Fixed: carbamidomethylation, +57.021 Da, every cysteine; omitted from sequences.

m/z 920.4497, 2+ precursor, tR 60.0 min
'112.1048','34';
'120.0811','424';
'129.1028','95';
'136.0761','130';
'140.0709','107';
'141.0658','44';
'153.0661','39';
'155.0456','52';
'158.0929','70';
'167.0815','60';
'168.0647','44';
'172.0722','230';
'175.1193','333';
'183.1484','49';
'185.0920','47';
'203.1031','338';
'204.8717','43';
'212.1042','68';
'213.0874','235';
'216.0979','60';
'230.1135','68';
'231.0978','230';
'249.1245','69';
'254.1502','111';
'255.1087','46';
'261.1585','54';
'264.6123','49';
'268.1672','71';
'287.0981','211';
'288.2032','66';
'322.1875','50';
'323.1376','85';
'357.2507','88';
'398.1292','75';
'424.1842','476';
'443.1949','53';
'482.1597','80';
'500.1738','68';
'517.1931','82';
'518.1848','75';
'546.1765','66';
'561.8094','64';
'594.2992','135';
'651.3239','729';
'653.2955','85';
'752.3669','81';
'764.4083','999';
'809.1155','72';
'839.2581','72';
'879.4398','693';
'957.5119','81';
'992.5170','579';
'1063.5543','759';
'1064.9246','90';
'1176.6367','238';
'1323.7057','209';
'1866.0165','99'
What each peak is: {"y1 +R": 175.12, "y2 +F": 322.19, "y5 +GTN": 594.30, "y6 +G": 651.32, "y7 +L": 764.41, "y8 +D": 879.44, "y9 +L": 992.52, "y10 +A": 1063.55, "y11 +L": 1176.64, "y12 +F": 1323.71, "b2 +TE": 231.10, "b5 +NGD": 517.19, "y1-17": 158.09, "b2-18": 213.09, "a2": 203.10, "internal NG": 172.07, "internal TN": 216.10, "internal FL": 261.16, "internal NGD": 287.10, "imm(F)": 120.08}
Peptide call: TENGDFLALDLGGTNFR (prob. 99%)
Modifications: none
Matched intensity: 69%
Bond coverage: 11 of 16
Organism: Homo sapiens
Stretches of unproven order: T1-E2, N3-D5, G13-N15

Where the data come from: This one is from Homo sapiens. The data were collected using HCD fragmentation.